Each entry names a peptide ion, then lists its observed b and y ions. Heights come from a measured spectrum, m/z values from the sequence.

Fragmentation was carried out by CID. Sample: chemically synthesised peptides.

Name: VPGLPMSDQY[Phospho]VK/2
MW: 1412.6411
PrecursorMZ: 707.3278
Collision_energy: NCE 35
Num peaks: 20
254.150 2 b3
367.234 15 b4
475.688 2 y7^2
489.211 2 y3
524.214 13 y8^2
580.757 4 y9^2
595.327 4 b6
609.267 1 y10^2
617.269 7 y4
657.794 48 y11^2
682.359 3 b7
732.296 4 y5
797.386 7 b8
819.328 7 y6
925.445 2 b9
950.369 3 y7
1047.422 100 y8
1168.474 4 b10
1217.527 6 y10
1267.543 5 b11

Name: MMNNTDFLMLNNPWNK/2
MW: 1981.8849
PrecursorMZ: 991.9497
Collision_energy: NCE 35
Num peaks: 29
377.131 4 b3
447.235 6 y3
491.174 4 b4
544.288 63 y4
592.222 8 b5
658.331 37 y5
707.249 16 b6
746.866 2 y12^2
772.374 73 y6
803.888 2 y13^2
854.317 12 b7
860.909 17 y14^2
885.458 93 y7
926.429 7 y15^2
967.401 32 b8
1016.498 100 y8
1098.442 30 b9
1129.582 47 y9
1211.526 27 b10
1276.651 47 y10
1325.569 20 b11
1391.678 38 y11
1439.612 36 b12
1492.725 17 y12
1536.664 1 b13
1606.768 8 y13
1720.811 3 y14
1722.744 5 b14
1836.787 6 b15

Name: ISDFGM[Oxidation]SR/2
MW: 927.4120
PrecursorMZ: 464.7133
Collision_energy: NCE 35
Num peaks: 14
175.119 7 y1
201.123 30 b2
262.151 8 y2
307.142 3 y5^2
316.150 18 b3
364.655 13 y6^2
408.171 61 y7^2
409.186 13 y3
520.240 4 b5
613.276 42 y5
667.276 7 b6
728.303 100 y6
754.308 2 b7
815.335 38 y7

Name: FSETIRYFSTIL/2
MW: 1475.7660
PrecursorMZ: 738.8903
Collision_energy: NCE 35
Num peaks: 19
245.186 8 y2
346.234 5 y3
433.266 10 y4
465.198 2 b4
522.761 5 b8^2
557.319 3 y9^2
566.277 3 b9^2
578.282 5 b5
580.334 5 y5
616.801 34 b10^2
673.343 100 b11^2
897.446 12 b7
899.499 17 y7
1012.583 5 y8
1044.515 47 b8
1113.630 5 y9
1131.547 14 b9
1232.595 36 b10
1345.679 3 b11